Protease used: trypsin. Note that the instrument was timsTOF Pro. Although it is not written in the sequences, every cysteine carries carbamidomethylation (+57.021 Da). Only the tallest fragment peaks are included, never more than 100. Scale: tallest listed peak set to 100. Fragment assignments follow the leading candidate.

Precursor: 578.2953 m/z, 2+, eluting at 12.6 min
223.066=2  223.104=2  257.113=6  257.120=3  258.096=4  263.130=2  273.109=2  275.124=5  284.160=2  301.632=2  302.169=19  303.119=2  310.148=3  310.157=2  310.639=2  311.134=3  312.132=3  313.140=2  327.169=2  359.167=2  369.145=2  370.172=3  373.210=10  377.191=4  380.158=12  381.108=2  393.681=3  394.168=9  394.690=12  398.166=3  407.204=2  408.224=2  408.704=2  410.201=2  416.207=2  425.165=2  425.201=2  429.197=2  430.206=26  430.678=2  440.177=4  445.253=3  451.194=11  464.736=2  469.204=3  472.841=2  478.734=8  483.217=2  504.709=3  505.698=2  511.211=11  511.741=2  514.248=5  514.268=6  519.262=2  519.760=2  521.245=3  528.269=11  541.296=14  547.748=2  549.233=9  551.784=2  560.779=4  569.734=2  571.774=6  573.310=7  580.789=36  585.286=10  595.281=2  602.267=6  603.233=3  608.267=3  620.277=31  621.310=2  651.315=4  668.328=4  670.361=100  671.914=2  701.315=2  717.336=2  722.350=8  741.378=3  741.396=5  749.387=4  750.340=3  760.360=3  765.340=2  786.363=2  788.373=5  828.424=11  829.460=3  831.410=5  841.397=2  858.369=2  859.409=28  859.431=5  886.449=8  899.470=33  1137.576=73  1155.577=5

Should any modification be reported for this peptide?
The answer is no.

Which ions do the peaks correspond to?
257.12	b2
310.15	b3-H2O
311.13	b3-NH3
327.17	y6-NH3²⁺
398.17	b4-NH3
445.25	y4
469.20	b5-NH3
514.27	y10²⁺
573.31	y5
670.36	y6
741.40	y7
765.34	b8-NH3
828.42	y8
899.47	y9
1155.58	prec

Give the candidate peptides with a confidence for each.
1. QQASAPQAQAR (confident, 99%)

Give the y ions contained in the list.
y4, y5, y6, y7, y8, y9 and y10.